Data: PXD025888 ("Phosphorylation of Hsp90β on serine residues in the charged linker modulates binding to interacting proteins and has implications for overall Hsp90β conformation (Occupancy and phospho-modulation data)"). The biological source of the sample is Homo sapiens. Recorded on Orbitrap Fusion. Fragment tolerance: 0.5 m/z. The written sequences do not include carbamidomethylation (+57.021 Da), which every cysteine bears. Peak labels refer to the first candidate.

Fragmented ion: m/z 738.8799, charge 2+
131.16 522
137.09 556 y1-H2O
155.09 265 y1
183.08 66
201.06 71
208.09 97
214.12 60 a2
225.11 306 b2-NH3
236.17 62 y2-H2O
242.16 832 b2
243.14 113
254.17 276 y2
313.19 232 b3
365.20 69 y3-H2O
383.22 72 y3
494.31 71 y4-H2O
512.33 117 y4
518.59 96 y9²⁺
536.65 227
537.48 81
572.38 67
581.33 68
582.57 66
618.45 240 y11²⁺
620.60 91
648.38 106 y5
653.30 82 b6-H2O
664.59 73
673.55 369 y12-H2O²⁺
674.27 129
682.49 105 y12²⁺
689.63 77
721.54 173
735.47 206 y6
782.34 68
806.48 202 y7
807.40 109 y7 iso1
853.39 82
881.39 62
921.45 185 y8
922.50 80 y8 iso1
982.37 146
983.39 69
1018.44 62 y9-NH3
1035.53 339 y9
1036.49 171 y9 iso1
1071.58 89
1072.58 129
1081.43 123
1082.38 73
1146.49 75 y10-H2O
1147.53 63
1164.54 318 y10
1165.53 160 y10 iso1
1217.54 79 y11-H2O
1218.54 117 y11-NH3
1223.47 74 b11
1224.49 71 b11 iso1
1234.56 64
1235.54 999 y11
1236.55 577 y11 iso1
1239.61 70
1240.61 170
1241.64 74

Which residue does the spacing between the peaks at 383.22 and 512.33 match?
Subtraction gives 129.11, which matches the residue mass of glutamate (E) (129.04).

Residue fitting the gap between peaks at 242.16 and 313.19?
Gap of 71.03 observed, consistent with residue mass 71.04 for alanine (A).

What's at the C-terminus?
Lysine, written K.

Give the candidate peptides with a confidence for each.
LQAENDASK[Label:13C(6)15N(2)]EEVK[Label:13C(6)15N(2)]
How sure: 99%

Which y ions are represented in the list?
y1, y2, y3, y4, y5, y6, y7, y8, y9, y10, y11 and y12.

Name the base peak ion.
The peak at m/z 1235.54 belongs to y11, i.e. the last 11 residues (AENDASKEEVK), charge 1+.

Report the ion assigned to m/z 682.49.
Peak at m/z 682.49, assigned y12²⁺: the last 12 residues (QAENDASKEEVK), charge 2+.